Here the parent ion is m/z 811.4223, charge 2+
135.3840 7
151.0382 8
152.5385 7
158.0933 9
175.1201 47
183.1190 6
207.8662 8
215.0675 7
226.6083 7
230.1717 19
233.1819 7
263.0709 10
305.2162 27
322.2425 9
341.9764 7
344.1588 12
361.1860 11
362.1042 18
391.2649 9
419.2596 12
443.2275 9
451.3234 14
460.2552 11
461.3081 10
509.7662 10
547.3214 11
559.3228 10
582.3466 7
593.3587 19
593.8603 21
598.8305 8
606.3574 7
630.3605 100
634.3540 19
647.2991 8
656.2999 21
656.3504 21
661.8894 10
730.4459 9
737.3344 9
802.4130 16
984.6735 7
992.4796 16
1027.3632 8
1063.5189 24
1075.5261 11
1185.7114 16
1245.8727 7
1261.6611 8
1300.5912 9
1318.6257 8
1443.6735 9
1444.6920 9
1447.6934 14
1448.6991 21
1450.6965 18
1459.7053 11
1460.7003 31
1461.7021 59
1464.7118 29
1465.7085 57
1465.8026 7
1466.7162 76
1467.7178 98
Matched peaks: 175.12 (y1); 361.19 (y3); 460.26 (y4); 559.32 (y5); 630.36 (y6); 802.41 (y8); 1075.53 (y10); 419.26 (b1); 547.32 (b2); 634.35 (b3); 992.48 (b6); 1063.52 (b7); 1261.66 (b9); 158.09 (y1-17); 344.16 (y3-17); 443.23 (y4-17); 391.26 (a1); 606.36 (a3); 305.22 (tag ion)
Candidates:
  [TMTpro]-NQSWGDAVVGER (very strong)
Elemental formula: C63[13C]7H109N19[15N]2O23
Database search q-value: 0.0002
Protein: Protein transport protein Sec16A (Sec16a, E9QAT4)
Species: Mus musculus
Order not fixed by the main ion series: G5-D6, G10-E11

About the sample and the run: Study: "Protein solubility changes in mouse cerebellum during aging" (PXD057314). Sample: Mus musculus. Conditions of this sample: run type: fraction series; material: cerebellum; fraction: 54. Digestion enzyme: trypsin. Run on Orbitrap Exploris 480, fragmented with HCD.